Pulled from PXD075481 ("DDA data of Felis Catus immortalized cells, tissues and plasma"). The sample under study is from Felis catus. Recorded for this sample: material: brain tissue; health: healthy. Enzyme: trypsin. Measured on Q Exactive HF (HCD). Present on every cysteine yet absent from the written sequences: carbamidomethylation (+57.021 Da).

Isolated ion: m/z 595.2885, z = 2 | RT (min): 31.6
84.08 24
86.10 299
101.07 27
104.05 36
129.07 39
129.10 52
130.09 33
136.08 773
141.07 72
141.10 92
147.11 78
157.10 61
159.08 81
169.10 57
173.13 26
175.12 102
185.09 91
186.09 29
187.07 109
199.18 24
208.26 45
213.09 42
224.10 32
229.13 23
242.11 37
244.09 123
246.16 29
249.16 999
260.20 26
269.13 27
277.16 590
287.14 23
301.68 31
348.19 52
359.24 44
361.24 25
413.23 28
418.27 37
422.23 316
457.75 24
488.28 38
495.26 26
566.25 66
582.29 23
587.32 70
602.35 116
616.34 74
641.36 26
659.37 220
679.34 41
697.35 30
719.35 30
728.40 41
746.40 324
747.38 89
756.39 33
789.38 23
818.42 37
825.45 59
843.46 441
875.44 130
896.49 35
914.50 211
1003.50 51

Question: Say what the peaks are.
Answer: 86.10 immonium L/I, 875.44 y8, 244.09 b3, 187.07 b2, 175.12 y1, 747.38 y6, 159.08 a2, 616.34 y5, 1003.50 y10, 359.24 y3, 488.28 y4, 818.42 y7, 104.05 immonium M, 246.16 y2, 101.07 immonium Q, 229.13 y2-NH3

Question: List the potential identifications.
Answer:
1. GEGAGAMQELAR (confidence 99%)
Likely co-fragmented peptide: YLAPSGPSGTLK, 2+, precursor 595.83. Ions: 147.11 y1, 260.20 y2, 277.16 b2, 348.19 b3, 361.24 y3, 418.27 y4, 602.35 y6, 659.37 y7, 746.40 y8, 843.46 y9, 914.50 y10